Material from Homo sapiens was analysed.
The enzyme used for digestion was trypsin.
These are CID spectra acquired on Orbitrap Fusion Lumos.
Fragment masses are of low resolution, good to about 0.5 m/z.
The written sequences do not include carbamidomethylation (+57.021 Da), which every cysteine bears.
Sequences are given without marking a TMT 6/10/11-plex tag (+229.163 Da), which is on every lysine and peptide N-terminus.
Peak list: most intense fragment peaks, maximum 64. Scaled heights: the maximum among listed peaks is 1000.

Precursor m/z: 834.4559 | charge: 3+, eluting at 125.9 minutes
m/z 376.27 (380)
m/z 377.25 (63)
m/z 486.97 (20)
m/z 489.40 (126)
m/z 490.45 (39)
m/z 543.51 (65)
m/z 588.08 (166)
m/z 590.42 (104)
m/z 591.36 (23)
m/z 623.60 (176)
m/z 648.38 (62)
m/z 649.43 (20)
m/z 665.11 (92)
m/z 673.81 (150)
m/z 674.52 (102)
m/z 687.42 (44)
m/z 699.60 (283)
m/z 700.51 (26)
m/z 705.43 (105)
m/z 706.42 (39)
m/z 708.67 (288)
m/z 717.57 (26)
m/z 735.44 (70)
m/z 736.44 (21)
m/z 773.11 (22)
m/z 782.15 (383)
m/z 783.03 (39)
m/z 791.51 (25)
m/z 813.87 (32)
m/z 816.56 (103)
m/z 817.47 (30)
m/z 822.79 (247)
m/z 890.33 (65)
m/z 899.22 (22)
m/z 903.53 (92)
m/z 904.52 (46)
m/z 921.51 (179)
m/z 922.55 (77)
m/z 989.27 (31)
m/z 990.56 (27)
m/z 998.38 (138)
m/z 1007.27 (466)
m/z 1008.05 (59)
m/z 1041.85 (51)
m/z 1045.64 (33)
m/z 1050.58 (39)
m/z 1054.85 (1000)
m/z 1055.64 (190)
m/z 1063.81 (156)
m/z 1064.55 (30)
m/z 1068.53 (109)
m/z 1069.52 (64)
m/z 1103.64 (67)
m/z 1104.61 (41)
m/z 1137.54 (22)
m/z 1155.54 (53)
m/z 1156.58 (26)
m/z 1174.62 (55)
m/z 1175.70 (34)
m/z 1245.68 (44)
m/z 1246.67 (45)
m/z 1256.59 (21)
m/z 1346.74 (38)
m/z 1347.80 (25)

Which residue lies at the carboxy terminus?
The residue is lysine (K).

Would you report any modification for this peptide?
No.

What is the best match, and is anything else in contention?
- VFTASPASIAATSFSEDTLK (prob. 99%)

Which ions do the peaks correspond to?
y1 (376.27); y1+i (377.25); y2 (489.40); y2+i (490.45); b10(2+) (588.08); y3 (590.42); y3+i (591.36); b11(2+) (623.60); b4 (648.38); b4+i (649.43); b12(2+) (673.81); y4-18 (687.42); y4 (705.43); y4+i (706.42); b13-18(2+) (708.67); b5 (735.44); b5+i (736.44); b14-18(2+) (782.15); y5-18 (816.56); b7 (903.53); y6 (921.51); y6+i (922.55); b8 (990.56); b18(2+) (1007.27); y7-18 (1050.58); b19-18(2+) (1054.85); b19(2+) (1063.81); y7 (1068.53); y7+i (1069.52); b9 (1103.64); b9+i (1104.61); y8 (1155.54); y8+i (1156.58); b10 (1174.62); b10+i (1175.70); b11 (1245.68); y9 (1256.59); b12 (1346.74); b12+i (1347.80)

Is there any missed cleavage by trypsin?
There are none.

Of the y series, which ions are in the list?
y1, y2, y3, y4, y6, y7, y8 and y9.

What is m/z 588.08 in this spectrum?
The peak at m/z 588.08 belongs to b10(2+), i.e. the first 10 residues (VFTASPASIA), charge 2+.

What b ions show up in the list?
b4, b5, b7, b8, b9, b10, b11, b12, b18 and b19.